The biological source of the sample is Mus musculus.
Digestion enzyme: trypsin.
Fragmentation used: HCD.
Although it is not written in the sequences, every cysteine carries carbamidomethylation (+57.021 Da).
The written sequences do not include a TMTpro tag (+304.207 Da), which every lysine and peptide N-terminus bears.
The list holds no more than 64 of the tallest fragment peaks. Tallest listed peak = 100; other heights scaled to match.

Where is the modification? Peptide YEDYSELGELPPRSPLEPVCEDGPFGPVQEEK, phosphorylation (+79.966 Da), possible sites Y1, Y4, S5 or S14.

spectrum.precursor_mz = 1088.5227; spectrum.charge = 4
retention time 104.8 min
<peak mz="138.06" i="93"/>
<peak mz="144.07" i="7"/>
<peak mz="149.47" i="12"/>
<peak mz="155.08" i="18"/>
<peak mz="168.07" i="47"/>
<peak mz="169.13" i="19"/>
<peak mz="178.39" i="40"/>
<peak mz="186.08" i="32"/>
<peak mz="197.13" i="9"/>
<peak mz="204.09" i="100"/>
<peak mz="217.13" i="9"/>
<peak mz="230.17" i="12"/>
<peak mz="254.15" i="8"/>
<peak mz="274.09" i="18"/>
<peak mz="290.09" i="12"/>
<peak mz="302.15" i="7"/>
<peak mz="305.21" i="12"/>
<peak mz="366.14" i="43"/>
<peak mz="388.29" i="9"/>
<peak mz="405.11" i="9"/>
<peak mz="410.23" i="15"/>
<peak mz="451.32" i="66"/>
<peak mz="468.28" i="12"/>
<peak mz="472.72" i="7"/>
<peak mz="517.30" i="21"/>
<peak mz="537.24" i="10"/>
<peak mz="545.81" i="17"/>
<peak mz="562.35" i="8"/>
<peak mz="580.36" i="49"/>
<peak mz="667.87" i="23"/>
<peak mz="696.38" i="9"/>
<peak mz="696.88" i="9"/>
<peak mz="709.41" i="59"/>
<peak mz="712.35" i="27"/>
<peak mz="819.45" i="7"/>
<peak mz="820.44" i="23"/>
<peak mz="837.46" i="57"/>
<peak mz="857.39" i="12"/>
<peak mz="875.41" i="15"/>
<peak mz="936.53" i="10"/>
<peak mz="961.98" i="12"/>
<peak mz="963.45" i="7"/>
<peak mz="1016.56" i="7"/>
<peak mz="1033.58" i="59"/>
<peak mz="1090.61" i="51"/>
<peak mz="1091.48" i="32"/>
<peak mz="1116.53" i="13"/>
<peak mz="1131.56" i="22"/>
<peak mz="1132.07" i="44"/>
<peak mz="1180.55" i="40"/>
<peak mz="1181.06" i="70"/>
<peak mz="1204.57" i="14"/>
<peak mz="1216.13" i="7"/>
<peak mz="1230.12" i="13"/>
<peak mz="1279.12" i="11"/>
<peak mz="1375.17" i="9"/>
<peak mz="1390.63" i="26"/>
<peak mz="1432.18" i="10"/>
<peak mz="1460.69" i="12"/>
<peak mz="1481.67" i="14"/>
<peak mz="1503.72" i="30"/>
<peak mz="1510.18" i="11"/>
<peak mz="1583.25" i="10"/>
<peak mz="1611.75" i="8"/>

It is S14, and not S5, that fits b6 at 1091.48, b9 at 1390.63 and b10 at 1503.72. For b6 at 1091.48, b9 at 1390.63 and b10 at 1503.72, S14 gives a match and placement on Y4 gives none. Looking at b3 at 712.35, b6 at 1091.48 and b10 at 1503.72, the match is with S14, not with Y1. The modification is assigned to S14: YEDYSELGELPPRS(ph)PLEPVCEDGPFGPVQEEK.

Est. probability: 99%
Marked peaks: 155.08 -> GP internal, 169.13 -> PV-CO internal, 197.13 -> PV internal, 254.15 -> GPV internal, 302.15 -> GPF internal, 305.21 -> whole tag, 405.11 -> CED internal, 410.23 -> y4-H2O^2, 451.32 -> y1, 468.28 -> b1, 517.30 -> y6^2, 545.81 -> y7^2, 562.35 -> y2-H2O, 580.36 -> y2, 667.87 -> y9^2, 696.38 -> y10^2, 696.88 -> y10^2 13C, 709.41 -> y3, 712.35 -> b3, 819.45 -> y4-H2O, 820.44 -> y4-NH3, 837.46 -> y4, 875.41 -> b4, 936.53 -> y5, 961.98 -> b14-H3PO4^2, 1016.56 -> y6-NH3, 1033.58 -> y6, 1090.61 -> y7, 1091.48 -> b6, 1131.56 -> b17-H3PO4^2, 1132.07 -> b17-H3PO4^2 13C, 1180.55 -> b17^2, 1181.06 -> b17^2 13C, 1204.57 -> b7, 1390.63 -> b9, 1503.72 -> b10